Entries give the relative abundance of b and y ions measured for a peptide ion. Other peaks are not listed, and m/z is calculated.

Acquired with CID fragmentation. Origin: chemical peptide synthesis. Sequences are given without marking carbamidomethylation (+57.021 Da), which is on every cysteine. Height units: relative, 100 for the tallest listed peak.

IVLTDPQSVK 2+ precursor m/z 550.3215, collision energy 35
-----
213.160 : 27 b2
326.244 : 8 b3
333.213 : 2 y3
427.292 : 5 b4
444.245 : 20 y8²⁺
493.779 : 1 y9²⁺
542.318 : 8 b5
558.325 : 8 y5
673.352 : 12 y6
767.430 : 2 b7
774.399 : 28 y7
887.483 : 100 y8
953.530 : 3 b9
986.552 : 2 y9
-----

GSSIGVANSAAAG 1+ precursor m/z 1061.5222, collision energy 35
-----
490.226 : 1 y6
501.267 : 4 b6
561.263 : 10 y7
572.304 : 3 b7
686.347 : 7 b8
717.353 : 18 y9
773.379 : 13 b9
830.437 : 8 y10
844.416 : 28 b10
915.453 : 49 b11
917.469 : 11 y11
986.490 : 100 b12
1004.501 : 1 y12
-----

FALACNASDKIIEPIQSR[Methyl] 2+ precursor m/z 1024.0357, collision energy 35
-----
332.197 : 3 b3
403.234 : 2 b4
404.225 : 4 y3
517.309 : 2 y4
563.265 : 2 b5
596.295 : 3 b11²⁺
606.851 : 2 y10²⁺
614.362 : 100 y5
652.837 : 2 b12²⁺
677.308 : 3 b6
685.886 : 3 y12²⁺
717.358 : 1 b13²⁺
742.907 : 4 y13²⁺
743.405 : 62 y6
748.345 : 12 b7
765.885 : 2 b14²⁺
822.427 : 16 b15²⁺
835.377 : 5 b8
856.489 : 86 y7
858.441 : 22 y15²⁺
886.456 : 2 b16²⁺
914.983 : 17 y16²⁺
929.972 : 3 b17²⁺
950.404 : 30 b9
969.573 : 60 y8
1078.499 : 14 b10
1097.668 : 65 y9
1191.583 : 43 b11
1212.695 : 20 y10
1299.727 : 45 y11
1304.667 : 34 b12
1370.764 : 22 y12
1433.709 : 57 b13
1484.807 : 16 y13
1643.846 : 3 b15
1644.837 : 10 y14
1715.875 : 4 y15
1771.905 : 2 b16
1858.937 : 2 b17
-----

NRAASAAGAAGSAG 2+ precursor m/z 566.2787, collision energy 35
-----
234.108 : 4 y3
271.151 : 5 b2
291.130 : 11 y4
342.188 : 2 b3
362.167 : 19 y5
385.699 : 5 b9²⁺
413.226 : 16 b4
421.217 : 18 b10²⁺
433.204 : 9 y6
449.728 : 14 b11²⁺
490.226 : 22 y7
493.244 : 58 b12²⁺
500.258 : 38 b5
509.257 : 8 y13²⁺
528.763 : 100 b13²⁺
571.295 : 6 b6
632.300 : 6 y9
642.332 : 25 b7
699.353 : 8 b8
719.332 : 11 y10
770.390 : 40 b9
790.369 : 4 y11
841.427 : 36 b10
861.406 : 4 y12
898.449 : 9 b11
985.481 : 5 b12
-----

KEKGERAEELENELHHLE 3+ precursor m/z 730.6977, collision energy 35
-----
258.145 : 3 b2
261.145 : 4 y2
386.240 : 2 b3
398.203 : 15 y3
400.225 : 2 b7²⁺
446.220 : 2 y7²⁺
464.746 : 2 b8²⁺
510.741 : 1 y8²⁺
529.267 : 4 b9²⁺
535.262 : 6 y4
567.283 : 5 y9²⁺
572.304 : 3 b5
585.809 : 9 b10²⁺
631.804 : 3 y10²⁺
648.346 : 15 y5
650.331 : 11 b11²⁺
696.326 : 5 y11²⁺
707.352 : 9 b12²⁺
771.873 : 20 b13²⁺
777.389 : 2 y6
809.895 : 3 y13²⁺
828.415 : 26 b14²⁺
874.416 : 9 y14²⁺
891.432 : 10 y7
896.945 : 100 b15²⁺
902.927 : 20 y15²⁺
928.485 : 2 b8
965.474 : 24 b16²⁺
966.974 : 44 y16²⁺
1020.474 : 5 y8
1022.016 : 7 b17²⁺
1031.495 : 40 y17²⁺
1057.527 : 2 b9
1133.559 : 3 y9
1170.611 : 2 b10
1262.601 : 1 y10
1299.654 : 1 b11
-----

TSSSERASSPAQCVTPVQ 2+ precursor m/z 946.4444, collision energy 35
-----
343.198 : 71 y3
444.245 : 26 y4
543.314 : 3 y5
648.295 : 2 b6
703.344 : 13 y6
724.825 : 5 b14²⁺
775.349 : 15 b15²⁺
806.364 : 23 b8
808.888 : 4 y15²⁺
831.403 : 14 y7
852.404 : 5 y16²⁺
873.410 : 82 b17²⁺
893.396 : 100 b9
902.440 : 10 y8
999.493 : 50 y9
1061.486 : 5 b11
1086.525 : 17 y10
1189.544 : 38 b12
1349.575 : 4 b13
1448.643 : 31 b14
1549.691 : 85 b15
1745.812 : 5 b17
-----

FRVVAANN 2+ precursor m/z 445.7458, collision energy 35
-----
133.061 : 14 y1
247.104 : 36 y2
287.179 : 7 b5²⁺
304.177 : 12 b2
318.141 : 33 y3
322.698 : 2 b6²⁺
372.212 : 37 y7²⁺
379.719 : 29 b7²⁺
389.178 : 72 y4
403.245 : 9 b3
488.246 : 5 y5
502.314 : 100 b4
573.351 : 66 b5
587.315 : 10 y6
644.388 : 82 b6
758.431 : 96 b7
-----

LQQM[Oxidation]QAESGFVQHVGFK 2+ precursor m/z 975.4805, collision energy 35
-----
294.181 : 2 y2
351.203 : 45 y3
370.208 : 10 b3
450.271 : 36 y4
481.266 : 2 y8²⁺
517.244 : 17 b4
553.293 : 5 y10²⁺
587.330 : 60 y5
617.814 : 10 y11²⁺
645.302 : 43 b5
653.333 : 12 y12²⁺
715.389 : 52 y6
716.340 : 38 b6
717.362 : 24 y13²⁺
750.849 : 12 b13²⁺
790.880 : 33 y14²⁺
800.383 : 10 b14²⁺
814.457 : 100 y7
845.382 : 43 b7
854.909 : 48 y15²⁺
902.428 : 38 b16²⁺
918.939 : 19 y16²⁺
932.414 : 74 b8
961.525 : 38 y8
989.436 : 5 b9
1018.547 : 67 y9
1105.579 : 100 y10
1136.504 : 12 b10
1234.621 : 69 y11
1235.573 : 69 b11
1305.659 : 76 y12
1363.631 : 12 b12
1433.717 : 24 y13
1500.690 : 24 b13
1580.753 : 14 y14
1599.758 : 38 b14
1656.780 : 5 b15
1708.811 : 5 y15
1803.848 : 5 b16
-----

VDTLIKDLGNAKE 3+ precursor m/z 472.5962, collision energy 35
-----
148.060 : 2 y1
215.103 : 20 b2
231.121 : 1 y4²⁺
259.632 : 2 y5²⁺
276.155 : 1 y2
316.150 : 7 b3
335.710 : 1 b6²⁺
347.193 : 3 y3
373.688 : 2 y7²⁺
393.224 : 3 b7²⁺
429.234 : 4 b4
437.735 : 24 y8²⁺
449.766 : 3 b8²⁺
461.235 : 25 y4
494.277 : 43 y9²⁺
518.257 : 22 y5
542.318 : 4 b5
550.819 : 21 y10²⁺
570.817 : 2 b11²⁺
601.343 : 100 y11²⁺
631.341 : 3 y6
634.864 : 3 b12²⁺
658.856 : 26 y12²⁺
746.368 : 5 y7
785.440 : 3 b7
-----

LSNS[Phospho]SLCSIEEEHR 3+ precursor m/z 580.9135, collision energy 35
-----
175.119 : 4 y1
201.123 : 21 b2
285.635 : 4 y4²⁺
312.178 : 15 y2
315.166 : 5 b3
350.156 : 10 y5²⁺
406.698 : 14 y6²⁺
441.220 : 15 y3
450.215 : 25 y7²⁺
482.165 : 61 b4
530.230 : 32 y8²⁺
569.197 : 66 b5
570.263 : 42 y4
586.772 : 8 y9²⁺
630.288 : 43 y10²⁺
682.281 : 6 b6
699.306 : 78 y5
713.787 : 49 y11²⁺
770.809 : 82 y12²⁺
783.811 : 10 b13²⁺
812.390 : 9 y6
814.325 : 100 y13²⁺
842.311 : 8 b7
899.422 : 19 y7
929.343 : 2 b8
1042.427 : 1 b9
1059.452 : 5 y8
1171.470 : 1 b10
1172.536 : 2 y9
1259.568 : 1 y10
-----